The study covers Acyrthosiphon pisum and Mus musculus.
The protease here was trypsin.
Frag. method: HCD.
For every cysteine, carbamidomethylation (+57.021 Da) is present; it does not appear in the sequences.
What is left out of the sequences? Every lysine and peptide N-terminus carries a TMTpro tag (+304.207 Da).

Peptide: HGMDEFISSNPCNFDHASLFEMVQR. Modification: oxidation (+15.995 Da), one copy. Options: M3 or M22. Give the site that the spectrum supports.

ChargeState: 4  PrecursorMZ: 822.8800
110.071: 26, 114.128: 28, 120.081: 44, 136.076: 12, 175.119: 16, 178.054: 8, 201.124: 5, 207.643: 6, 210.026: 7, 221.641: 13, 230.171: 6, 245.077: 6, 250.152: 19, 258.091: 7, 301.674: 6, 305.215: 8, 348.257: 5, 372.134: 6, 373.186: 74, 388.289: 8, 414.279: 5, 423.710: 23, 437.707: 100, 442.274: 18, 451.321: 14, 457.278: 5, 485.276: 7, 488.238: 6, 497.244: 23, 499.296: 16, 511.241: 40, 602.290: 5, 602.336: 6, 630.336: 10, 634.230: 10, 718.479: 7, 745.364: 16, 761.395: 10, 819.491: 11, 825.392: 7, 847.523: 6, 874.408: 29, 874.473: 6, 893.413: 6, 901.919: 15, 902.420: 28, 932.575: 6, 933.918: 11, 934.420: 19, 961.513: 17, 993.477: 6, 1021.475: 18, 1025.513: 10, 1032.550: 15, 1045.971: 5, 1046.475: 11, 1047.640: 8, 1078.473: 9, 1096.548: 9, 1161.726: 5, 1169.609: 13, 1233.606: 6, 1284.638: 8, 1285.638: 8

So it is M22: HGMDEFISSNPCNFDHASLFEM[+15.9949]VQR. The ions b4²⁺ at 373.186, b5²⁺ at 437.707 and b6²⁺ at 511.241 fit M22 and not M3.

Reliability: near certain
Ion assignments:
110.071,H immonium
120.081,F immonium
175.119,y1
201.124,int(IS)
221.641,b1²⁺
245.077,int(DE)
250.152,b2²⁺
258.091,int(PC)
305.215,tag ion
372.134,int(NPC)
373.186,b4²⁺
414.279,a1
437.707,b5²⁺
442.274,b1
499.296,b2
511.241,b6²⁺
602.290,b8-H2O²⁺
602.336,a3
630.336,b3
634.230,int(PCNFD)
745.364,b4
761.395,y6-CH4SO
825.392,y6
874.408,b5
901.919,y15-CH4SO²⁺
902.420,y15-CH4SO²⁺ 13C
933.918,y15²⁺
934.420,y15²⁺ 13C
961.513,y8-CH4SO
993.477,a6
1021.475,b6
1025.513,y8
1032.550,y9-CH4SO
1096.548,y9
1169.609,y10-CH4SO
1233.606,y10
1284.638,y11-CH4SO
1285.638,y11-CH4SO 13C